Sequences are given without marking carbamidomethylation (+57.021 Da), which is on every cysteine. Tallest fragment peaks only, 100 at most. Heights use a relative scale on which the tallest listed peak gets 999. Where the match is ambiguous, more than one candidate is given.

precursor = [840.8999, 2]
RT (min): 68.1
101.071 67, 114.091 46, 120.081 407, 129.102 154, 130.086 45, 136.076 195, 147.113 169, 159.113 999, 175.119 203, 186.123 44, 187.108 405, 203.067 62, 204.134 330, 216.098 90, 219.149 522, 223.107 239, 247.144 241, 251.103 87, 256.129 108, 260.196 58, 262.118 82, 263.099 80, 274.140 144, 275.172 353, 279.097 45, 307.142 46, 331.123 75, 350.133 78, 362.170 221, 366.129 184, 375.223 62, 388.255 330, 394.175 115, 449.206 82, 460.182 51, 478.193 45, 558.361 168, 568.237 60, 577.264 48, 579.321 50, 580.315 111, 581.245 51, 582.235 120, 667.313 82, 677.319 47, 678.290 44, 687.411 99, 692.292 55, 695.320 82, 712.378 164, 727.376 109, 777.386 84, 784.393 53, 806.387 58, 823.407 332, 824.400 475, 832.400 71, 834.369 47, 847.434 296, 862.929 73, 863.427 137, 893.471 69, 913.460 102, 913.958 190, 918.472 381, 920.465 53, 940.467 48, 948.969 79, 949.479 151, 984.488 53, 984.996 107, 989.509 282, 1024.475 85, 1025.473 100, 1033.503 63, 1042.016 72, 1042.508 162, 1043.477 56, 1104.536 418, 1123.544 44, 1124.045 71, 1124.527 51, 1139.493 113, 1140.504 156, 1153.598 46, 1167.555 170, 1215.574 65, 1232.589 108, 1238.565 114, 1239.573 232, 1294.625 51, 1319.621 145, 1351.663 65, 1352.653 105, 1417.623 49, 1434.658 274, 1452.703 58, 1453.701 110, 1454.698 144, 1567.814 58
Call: VFDSQDAACEGILAGK [99%]
Formula: C71H113N19O26S | Monoisotopic mass: 1679.7825 Da | Bond coverage: 13 of 15 | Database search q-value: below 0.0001 | Protein match: Dihydroxy-acid dehydratase (ilvD, A0A6N2R931) | Location: 452-467 | Species: Bacteroides intestinalis | Precursor neutral mass: 1679.785 Da | Residues the ladder does not order: V1-F2, G11-I12
Fragment assignments:
Q immonium: 101.071
F immonium: 120.081
y1-H2O: 129.102
y1-NH3: 130.086
y1: 147.113
y2-H2O: 186.123
y2-NH3: 187.108
y2: 204.134
a2: 219.149
b2: 247.144
y3: 275.172
int. DSQ: 331.123
int. FDS: 350.133
b3: 362.170
y4: 388.255
b4: 449.206
int. FDSQ: 478.193
y6: 558.361
b5: 577.264
y7: 687.411
b6: 692.292
b8: 834.369
y8: 847.434
y9: 918.472
y10: 989.509
y11: 1104.536
y12-NH3: 1215.574
y12: 1232.589
y13: 1319.621
y14-NH3: 1417.623
y14: 1434.658
Probable second peptide in the scan: SVSYDAATGTLTIVDSNDKSVSCK, charge 3, m/z 840.07; its peaks: b3 274.140, y2 307.142, y3 394.175, y9 1024.475, y10 1139.493, b12 1167.555, y11 1238.565, y13 1452.703

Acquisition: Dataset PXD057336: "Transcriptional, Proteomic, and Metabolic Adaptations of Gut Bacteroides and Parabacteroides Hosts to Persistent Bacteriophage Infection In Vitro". Proteins were cut into peptides with trypsin. For these measurements the instrument was Orbitrap Exploris 480 and fragmentation was done by HCD.